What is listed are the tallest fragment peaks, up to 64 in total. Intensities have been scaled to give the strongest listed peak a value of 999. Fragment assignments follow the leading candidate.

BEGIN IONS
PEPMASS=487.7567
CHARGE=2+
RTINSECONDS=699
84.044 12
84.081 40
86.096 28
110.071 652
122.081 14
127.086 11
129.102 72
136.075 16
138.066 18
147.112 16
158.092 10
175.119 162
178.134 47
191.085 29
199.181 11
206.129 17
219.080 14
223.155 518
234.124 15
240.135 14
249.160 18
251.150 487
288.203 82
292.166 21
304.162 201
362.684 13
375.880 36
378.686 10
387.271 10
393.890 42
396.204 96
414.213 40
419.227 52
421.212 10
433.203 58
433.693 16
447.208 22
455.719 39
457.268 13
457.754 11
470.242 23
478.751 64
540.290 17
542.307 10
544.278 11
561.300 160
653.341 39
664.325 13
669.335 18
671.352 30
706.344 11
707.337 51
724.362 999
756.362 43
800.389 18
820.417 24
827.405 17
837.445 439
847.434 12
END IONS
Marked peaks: 175.119 (y1), 304.162 (y2), 433.203 (y3), 561.300 (y4), 724.362 (y5), 362.684 (y5++), 837.445 (y6), 419.227 (y6++), 251.150 (b2), 414.213 (b3), 542.307 (b4), 671.352 (b5), 800.389 (b6), 158.092 (y1-NH3), 544.278 (y4-NH3), 706.344 (y5-H2O), 707.337 (y5-NH3), 820.417 (y6-NH3), 396.204 (b3-H2O), 653.341 (b5-H2O), 223.155 (a2), 478.751 (precursor-H2O++), 292.166 (int. YK), 84.044 (immonium E-H2O), 84.081 (immonium K-NH3), 86.096 (immonium L/I), 110.071 (immonium H), 136.075 (immonium Y)
Ranking:
#1 HLYKEER, confident
Modified residues: none; Calculated mass: 973.4981 Da; Precursor mass error: +0.7 ppm; Cleavages seen: 6 of 6; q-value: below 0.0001; Source protein: Protein PLASTID TRANSCRIPTIONALLY ACTIVE 12 (KIW84_015143, A0A9D5H068); Residues: 279-285; Protein's organism: Pisum sativum; Stretches of unproven order: none

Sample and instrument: Sample organism: Lathyrus oleraceus. The sample: material: chloroplast membrane fraction; extract: sucrose gradient membrane fraction, in-gel tryptic digest. Digestion enzyme: trypsin. Data acquired on Orbitrap Eclipse.